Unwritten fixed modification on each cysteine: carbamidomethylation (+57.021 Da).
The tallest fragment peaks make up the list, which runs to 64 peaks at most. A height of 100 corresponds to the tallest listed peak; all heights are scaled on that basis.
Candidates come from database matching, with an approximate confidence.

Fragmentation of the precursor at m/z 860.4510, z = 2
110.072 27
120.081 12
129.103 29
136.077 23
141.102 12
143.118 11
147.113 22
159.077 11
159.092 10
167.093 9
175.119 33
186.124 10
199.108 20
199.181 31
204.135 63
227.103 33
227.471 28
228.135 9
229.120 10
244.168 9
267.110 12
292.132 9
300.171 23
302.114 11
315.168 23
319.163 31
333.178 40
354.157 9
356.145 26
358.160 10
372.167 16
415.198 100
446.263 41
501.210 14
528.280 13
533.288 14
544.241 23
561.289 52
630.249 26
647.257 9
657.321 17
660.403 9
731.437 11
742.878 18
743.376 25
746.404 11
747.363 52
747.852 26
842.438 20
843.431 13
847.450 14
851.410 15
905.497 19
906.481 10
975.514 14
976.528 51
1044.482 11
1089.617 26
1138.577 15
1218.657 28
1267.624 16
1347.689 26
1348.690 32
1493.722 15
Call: LIPEEYQTNVTIN[Deamidated]GK [probable, 90%]
Modifications: deamidation on N13
Cleavages seen: 10 of 14
Precursor neutral mass: 1718.887 Da
Order not fixed by the main ion series: P3-E4, N9-V10, T11-I12
Fragment ions:
110.072 27 ?
120.081 12 ?
129.103 29 y1-H2O
136.077 23 imm Y
141.102 12 ?
143.118 11 ?
147.113 22 y1
159.077 11 ?
159.092 10 ?
167.093 9 ?
175.119 33 ?
186.124 10 y2-H2O
199.108 20 ?
199.181 31 a2
204.135 63 y2
227.103 33 ?
227.471 28 ?
228.135 9 ?
229.120 10 ?
244.168 9 ?
267.110 12 ?
292.132 9 ?
300.171 23 ?
302.114 11 ?
315.168 23 int TNV
319.163 31 y3
333.178 40 ?
354.157 9 ?
356.145 26 int PEE
358.160 10 ?
372.167 16 ?
415.198 100 ?
446.263 41 ?
501.210 14 ?
528.280 13 ?
533.288 14 y5
544.241 23 ?
561.289 52 ?
630.249 26 ?
647.257 9 ?
657.321 17 ?
660.403 9 ?
731.437 11 ?
742.878 18 ?
743.376 25 ?
746.404 11 y7
747.363 52 y13++
747.852 26 ?
842.438 20 ?
843.431 13 ?
847.450 14 y8
851.410 15 ?
905.497 19 ?
906.481 10 ?
975.514 14 y9
976.528 51 ?
1044.482 11 ?
1089.617 26 ?
1138.577 15 y10
1218.657 28 ?
1267.624 16 y11
1347.689 26 ?
1348.690 32 ?
1493.722 15 y13

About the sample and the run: Proteins were proteolysed with trypsin. Acquisition: HCD on Q Exactive HF.